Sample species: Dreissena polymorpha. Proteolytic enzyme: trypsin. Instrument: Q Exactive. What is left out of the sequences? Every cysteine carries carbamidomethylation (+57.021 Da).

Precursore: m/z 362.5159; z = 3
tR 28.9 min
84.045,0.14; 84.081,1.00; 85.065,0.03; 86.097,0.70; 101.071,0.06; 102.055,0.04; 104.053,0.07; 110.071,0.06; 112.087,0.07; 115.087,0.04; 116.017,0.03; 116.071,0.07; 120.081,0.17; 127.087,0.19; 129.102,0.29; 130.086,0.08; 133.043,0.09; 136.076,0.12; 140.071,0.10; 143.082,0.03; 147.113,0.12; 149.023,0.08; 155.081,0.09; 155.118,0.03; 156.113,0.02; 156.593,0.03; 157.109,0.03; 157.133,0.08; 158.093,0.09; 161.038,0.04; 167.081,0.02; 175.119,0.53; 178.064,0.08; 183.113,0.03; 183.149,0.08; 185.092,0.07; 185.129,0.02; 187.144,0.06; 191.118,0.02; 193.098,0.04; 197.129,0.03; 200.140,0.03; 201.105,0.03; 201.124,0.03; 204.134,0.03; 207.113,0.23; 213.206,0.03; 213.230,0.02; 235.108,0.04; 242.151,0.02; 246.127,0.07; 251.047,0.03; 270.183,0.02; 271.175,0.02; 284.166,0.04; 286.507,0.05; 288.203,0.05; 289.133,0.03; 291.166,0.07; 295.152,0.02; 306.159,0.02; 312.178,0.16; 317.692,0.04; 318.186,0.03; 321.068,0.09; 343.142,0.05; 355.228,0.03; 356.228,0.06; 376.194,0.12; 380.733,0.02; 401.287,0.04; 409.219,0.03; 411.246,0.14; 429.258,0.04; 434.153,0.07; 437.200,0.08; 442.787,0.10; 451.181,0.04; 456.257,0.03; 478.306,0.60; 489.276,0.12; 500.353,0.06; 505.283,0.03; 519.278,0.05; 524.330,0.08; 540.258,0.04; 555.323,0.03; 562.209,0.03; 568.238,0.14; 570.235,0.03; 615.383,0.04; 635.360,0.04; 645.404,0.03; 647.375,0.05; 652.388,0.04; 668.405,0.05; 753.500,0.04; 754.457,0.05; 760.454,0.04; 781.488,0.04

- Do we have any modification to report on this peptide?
  The answer is no.

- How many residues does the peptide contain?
  8 residues.

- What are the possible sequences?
  CCIQIVHR 99%

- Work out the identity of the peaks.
  175.119 y1
312.178 y2
156.593 y2(2+)
411.246 y3
524.330 y4
652.388 y5
321.068 b2
434.153 b3
562.209 b4
157.109 y1-H2O
158.093 y1-NH3
295.152 y2-NH3
635.360 y5-NH3
318.186 y5-NH3(2+)
133.043 a1
84.045 immonium Q-NH3
86.097 immonium L/I
101.071 immonium Q
110.071 immonium H
112.087 immonium R-NH3
Apparently also in the isolation window: ETPLKDISGK (3+, m/z 363.20): y1 147.113, y2 204.134, y3 291.166, y5 519.278, y6 647.375, y7 760.454